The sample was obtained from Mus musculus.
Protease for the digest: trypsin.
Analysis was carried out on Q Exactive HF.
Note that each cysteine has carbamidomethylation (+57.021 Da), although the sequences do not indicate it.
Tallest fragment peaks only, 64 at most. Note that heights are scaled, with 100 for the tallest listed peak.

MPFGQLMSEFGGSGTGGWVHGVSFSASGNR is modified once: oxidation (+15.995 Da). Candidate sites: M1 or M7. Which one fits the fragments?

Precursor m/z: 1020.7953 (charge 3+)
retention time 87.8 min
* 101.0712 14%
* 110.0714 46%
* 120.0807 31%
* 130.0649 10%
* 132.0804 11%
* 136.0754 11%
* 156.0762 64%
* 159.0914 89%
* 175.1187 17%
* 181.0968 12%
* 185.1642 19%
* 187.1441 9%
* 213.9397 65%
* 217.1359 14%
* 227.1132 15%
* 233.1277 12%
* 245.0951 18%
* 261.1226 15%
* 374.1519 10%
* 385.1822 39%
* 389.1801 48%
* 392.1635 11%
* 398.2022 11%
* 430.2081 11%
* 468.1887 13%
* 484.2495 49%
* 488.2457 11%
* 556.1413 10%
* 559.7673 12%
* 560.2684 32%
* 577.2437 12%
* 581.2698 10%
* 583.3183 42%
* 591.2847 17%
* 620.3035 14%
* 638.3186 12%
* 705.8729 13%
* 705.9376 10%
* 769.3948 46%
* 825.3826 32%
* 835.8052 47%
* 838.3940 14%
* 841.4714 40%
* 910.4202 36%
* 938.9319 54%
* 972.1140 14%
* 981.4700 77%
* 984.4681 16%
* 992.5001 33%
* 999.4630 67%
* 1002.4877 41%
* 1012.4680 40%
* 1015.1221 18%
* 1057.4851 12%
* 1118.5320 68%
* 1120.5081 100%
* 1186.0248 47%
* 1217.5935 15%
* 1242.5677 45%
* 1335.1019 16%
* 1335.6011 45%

The modification is assigned to M1: M(+15.99)PFGQLMSEFGGSGTGGWVHGVSFSASGNR. The observation of b2 at 245.0951, y24 2+ at 1186.0248 and y25 2+ at 1242.5677 is consistent with M1 and inconsistent with M7.

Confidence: 99%
Annotated peaks: y1 175.1187; y6 591.2847; y8 825.3826; y10 981.4700; y11 1118.5320; y11 2+ 559.7673; y12 1217.5935; y17 2+ 838.3940; y19 2+ 910.4202; y20 2+ 938.9319; y21 2+ 1012.4680; y23 2+ 1120.5081; y24 2+ 1186.0248; y25 2+ 1242.5677; y27 2+ 1335.1019; b2 245.0951; b3 392.1635; b5 577.2437; b2-CH4SO 181.0968; b3-H2O 374.1519; prec-CH4SO 3+ 999.4630; prec-NH3 3+ 1015.1221; PFGQ internal 430.2081; imm(Q) 101.0712; imm(H) 110.0714; imm(F) 120.0807; imm(W) 159.0914; y27 2+ iso1 1335.6011